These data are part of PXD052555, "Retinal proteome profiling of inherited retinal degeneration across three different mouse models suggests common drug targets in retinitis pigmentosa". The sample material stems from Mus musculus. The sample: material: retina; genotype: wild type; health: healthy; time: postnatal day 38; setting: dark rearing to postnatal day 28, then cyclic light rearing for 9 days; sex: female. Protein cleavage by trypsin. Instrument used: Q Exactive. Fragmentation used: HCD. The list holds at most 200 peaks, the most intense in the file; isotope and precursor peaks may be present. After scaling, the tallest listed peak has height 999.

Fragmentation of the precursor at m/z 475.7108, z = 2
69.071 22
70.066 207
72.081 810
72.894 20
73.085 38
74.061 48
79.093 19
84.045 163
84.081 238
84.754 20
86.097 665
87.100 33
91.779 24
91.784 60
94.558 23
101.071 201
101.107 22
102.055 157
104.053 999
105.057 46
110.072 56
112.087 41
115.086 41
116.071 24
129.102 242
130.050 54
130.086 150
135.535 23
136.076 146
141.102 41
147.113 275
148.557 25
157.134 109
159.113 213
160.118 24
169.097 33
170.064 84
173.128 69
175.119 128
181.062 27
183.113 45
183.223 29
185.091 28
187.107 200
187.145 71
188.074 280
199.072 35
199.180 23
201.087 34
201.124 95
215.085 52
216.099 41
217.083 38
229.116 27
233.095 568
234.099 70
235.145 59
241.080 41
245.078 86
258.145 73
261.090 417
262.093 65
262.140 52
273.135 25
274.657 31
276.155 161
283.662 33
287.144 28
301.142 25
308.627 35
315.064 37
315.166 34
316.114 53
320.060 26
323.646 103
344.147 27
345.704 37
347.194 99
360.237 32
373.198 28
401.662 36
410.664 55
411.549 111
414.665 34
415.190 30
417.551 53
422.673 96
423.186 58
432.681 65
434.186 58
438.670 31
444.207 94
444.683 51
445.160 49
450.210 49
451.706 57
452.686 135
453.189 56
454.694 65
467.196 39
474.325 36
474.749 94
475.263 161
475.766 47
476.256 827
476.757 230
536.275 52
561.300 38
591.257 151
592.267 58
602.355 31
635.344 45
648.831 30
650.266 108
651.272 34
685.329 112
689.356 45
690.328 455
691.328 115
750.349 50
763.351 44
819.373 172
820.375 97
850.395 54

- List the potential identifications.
  MEVDEAEK (99%)

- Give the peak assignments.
  72.081 [imm(V)]; 73.085 [imm(V) isotope]; 84.045 [imm(E-H2O)]; 84.081 [imm(K-NH3)]; 101.107 [imm(K)]; 102.055 [imm(E)]; 104.053 [imm(M)]; 105.057 [imm(M) isotope]; 129.102 [y_1-H2O]; 130.086 [y_1-NH3]; 147.113 [y_1]; 233.095 [a_2]; 234.099 [a_2 isotope]; 258.145 [y_2-H2O]; 261.090 [b_2]; 262.093 [b_2 isotope]; 276.155 [y_2]; 316.114 [internal DEA]; 344.147 [internal EVD]; 347.194 [y_3]; 467.196 [p-NH3(2+)]; 591.257 [y_5]; 690.328 [y_6]; 691.328 [y_6 isotope]; 819.373 [y_7]; 820.375 [y_7 isotope]

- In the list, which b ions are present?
  b2.

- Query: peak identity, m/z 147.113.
  m/z 147.113: y_1, the last residue (K), charge 1+.